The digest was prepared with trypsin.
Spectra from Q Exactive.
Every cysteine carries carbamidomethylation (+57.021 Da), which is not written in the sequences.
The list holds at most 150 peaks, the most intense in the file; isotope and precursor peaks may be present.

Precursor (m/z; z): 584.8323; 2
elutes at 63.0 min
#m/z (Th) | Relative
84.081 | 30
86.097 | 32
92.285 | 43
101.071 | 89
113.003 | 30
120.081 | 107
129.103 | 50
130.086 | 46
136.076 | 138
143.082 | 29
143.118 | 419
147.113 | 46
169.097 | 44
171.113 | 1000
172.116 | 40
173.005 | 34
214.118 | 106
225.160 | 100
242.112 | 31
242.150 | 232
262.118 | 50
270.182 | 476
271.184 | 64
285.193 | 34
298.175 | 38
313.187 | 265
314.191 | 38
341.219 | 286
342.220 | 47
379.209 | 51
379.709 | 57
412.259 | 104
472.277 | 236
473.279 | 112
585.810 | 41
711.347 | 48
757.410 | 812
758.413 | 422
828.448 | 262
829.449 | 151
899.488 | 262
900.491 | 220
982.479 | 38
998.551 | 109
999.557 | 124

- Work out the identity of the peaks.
  147.113	y1
472.277	y4
757.410	y7
379.209	y7^2
828.448	y8
899.488	y9
998.551	y10
171.113	b2
270.182	b3
341.219	b4
412.259	b5
129.103	y1-H2O
130.086	y1-NH3
143.118	a2
143.082	AA internal
169.097	AP internal
242.150	VAA internal
298.175	TPV internal
84.081	imm(K-NH3)
172.116	b2 13C
271.184	b3 13C
342.220	b4 13C
473.279	y4 13C
758.413	y7 13C
829.449	y8 13C
900.491	y9 13C
999.557	y10 13C

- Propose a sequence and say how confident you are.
  AVVAAPSTPVEK - 0.99

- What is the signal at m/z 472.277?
  The peak at m/z 472.277 comes from y4, that is, the last 4 residues (PVEK), charge 1+.

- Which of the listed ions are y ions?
  y1, y4, y7, y8, y9 and y10.

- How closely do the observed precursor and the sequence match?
  Compared with the calculated m/z (584.8322), the error amounts to +0.1 ppm.

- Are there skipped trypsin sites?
  Missed sites: 0.